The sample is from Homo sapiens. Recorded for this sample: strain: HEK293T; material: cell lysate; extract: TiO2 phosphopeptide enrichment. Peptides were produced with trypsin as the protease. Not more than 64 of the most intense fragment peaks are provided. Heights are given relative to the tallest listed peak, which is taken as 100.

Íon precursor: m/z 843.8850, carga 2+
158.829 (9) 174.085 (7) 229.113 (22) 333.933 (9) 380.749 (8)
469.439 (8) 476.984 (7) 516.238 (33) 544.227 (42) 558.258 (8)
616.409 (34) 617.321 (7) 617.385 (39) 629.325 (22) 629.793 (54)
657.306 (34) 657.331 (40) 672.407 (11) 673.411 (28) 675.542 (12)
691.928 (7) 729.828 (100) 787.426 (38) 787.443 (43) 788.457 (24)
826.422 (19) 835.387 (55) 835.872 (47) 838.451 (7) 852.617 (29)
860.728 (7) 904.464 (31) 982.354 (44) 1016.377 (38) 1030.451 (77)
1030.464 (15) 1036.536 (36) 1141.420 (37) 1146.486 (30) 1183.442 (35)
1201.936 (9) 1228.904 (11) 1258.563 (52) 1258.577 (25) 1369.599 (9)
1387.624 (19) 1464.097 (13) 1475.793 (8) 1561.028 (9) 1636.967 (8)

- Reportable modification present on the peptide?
  Yes, as follows: phosphorylation on Y7.

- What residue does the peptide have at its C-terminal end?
  Lysine, i.e. K.

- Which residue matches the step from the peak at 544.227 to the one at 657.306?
  The observed gap, 113.079, agrees with the residue mass of leucine or isoleucine (L/I), 113.084.

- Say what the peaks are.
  [(672.41, "y6"), (787.43, "y7"), (1030.46, "y8"), (1258.58, "y10"), (629.79, "y10²⁺"), (1387.62, "y11"), (729.83, "y12²⁺"), (544.23, "b5"), (657.31, "b6"), (1369.60, "y11-H2O"), (1183.44, "b10-NH3"), (835.39, "parent-NH3²⁺")]

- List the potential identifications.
  DLAEDLY[+79.9663]DGQVLQK (0.99)

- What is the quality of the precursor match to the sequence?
  Taking 843.8848 as the calculated m/z, the error equals +0.3 ppm.